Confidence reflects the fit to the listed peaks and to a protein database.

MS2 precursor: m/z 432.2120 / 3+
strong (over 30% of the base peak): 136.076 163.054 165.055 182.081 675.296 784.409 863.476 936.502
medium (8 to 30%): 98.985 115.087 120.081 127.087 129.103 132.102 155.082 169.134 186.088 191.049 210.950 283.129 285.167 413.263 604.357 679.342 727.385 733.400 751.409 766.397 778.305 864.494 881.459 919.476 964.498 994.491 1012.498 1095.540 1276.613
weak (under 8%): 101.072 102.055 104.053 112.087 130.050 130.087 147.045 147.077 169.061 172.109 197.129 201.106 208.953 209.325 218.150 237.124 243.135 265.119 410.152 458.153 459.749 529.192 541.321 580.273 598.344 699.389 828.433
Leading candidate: RQKQGEGPMTY
Posterior probability: 99%
Not ruled out: n/a
Modifications: none | Precursor mass error: +0.5 ppm | Explained intensity: 35% | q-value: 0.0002 | Residues whose order the peaks leave open: R1-Q2
Interpreted peaks: 182.081 (y1); 283.129 (y2); 285.167 (b2); 413.263 (b3); 541.321 (b4); 598.344 (b5); 727.385 (b6); 784.409 (b7); 881.459 (b8); 1012.498 (b9); 265.119 (y2-H2O); 766.397 (b7-H2O); 994.491 (b9-H2O); 1095.540 (b10-H2O); 699.389 (a6); 101.072 (Imm-Q); 102.055 (Imm-E); 104.053 (Imm-M); 112.087 (Imm-R-NH3); 136.076 (Imm-Y)

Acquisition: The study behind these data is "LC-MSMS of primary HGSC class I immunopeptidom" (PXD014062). Taxonomy: Homo sapiens. Sample details: material: ovarian tumor tissue; clinical group: high-grade serous ovarian carcinoma; extract: MHC class I immunoprecipitated peptides (W6/32). No protease digestion was performed before the peptides were measured. Source instrument: Q Exactive HF.